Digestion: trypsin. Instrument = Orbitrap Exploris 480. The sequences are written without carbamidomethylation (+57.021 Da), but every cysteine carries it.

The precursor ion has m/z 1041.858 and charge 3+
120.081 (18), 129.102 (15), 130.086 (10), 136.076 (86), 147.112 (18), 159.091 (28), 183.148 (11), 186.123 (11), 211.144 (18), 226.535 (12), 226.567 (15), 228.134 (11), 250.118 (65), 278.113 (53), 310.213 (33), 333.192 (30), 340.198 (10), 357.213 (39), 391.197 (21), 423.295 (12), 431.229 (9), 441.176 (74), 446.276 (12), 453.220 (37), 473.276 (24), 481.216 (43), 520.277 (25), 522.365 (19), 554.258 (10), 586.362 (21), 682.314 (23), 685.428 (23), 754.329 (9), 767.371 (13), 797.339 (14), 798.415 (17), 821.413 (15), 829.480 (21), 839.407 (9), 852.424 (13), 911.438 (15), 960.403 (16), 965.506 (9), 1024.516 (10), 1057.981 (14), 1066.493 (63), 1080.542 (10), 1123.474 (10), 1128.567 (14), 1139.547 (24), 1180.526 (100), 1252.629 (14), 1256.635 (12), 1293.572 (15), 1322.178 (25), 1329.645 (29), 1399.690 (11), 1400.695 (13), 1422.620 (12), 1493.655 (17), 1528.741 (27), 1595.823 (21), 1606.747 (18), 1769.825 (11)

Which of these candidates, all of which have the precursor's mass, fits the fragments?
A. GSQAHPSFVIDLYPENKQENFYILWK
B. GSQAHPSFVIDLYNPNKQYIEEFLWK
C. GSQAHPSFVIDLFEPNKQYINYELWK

The answer is C. b and y ions matched to peaks: 10 for A, 10 for B and 17 for C.

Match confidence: very high
Fragment ions: 120.081 = immonium F; 129.102 = y1-H2O; 130.086 = y1-NH3; 136.076 = immonium Y; 147.112 = y1; 159.091 = immonium W; 333.192 = y2; 340.198 = int PNK; 391.197 = int YIN; 431.229 = int PSFV; 446.276 = y3; 453.220 = a5; 481.216 = b5; 554.258 = int YINY; 798.415 = y12²⁺; 852.424 = y6; 911.438 = b9; 965.506 = y7; 1024.516 = b10; 1128.567 = y8; 1139.547 = b11; 1252.629 = b12; 1256.635 = y9; 1322.178 = y21²⁺; 1399.690 = b13; 1400.695 = b13 iso1; 1528.741 = b14; 1595.823 = y12